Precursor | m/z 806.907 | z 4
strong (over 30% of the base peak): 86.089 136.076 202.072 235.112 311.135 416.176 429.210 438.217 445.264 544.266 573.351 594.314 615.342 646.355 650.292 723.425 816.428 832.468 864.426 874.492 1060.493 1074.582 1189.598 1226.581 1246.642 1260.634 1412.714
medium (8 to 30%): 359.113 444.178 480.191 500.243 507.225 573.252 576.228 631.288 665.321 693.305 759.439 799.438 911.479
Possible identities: {"VLYPHLSTYWTNLQAVLDDYSVSNAQVK": "60%"}
Annotated peaks: 136.076 (immonium Y), 646.355 (y(6)), 723.425 (b(6)), 832.468 (y(8)), 1074.582 (b(9)), 1260.634 (b(10))

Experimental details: Derived from Homo sapiens. Tryptic digest of 4 µg cell lysate injected directly onto a 2 m, 100 µm i.d. monolithic silica C18 capillary column; 8 h gradient at 500 nL/min; TripleTOF 5600; triplicate measurements. Conditions of this sample: strain: induced pluripotent stem cell line 606A1, passage 46; material: cell lysate. Digestion: trypsin. Acquisition was done on TripleTOF 5600.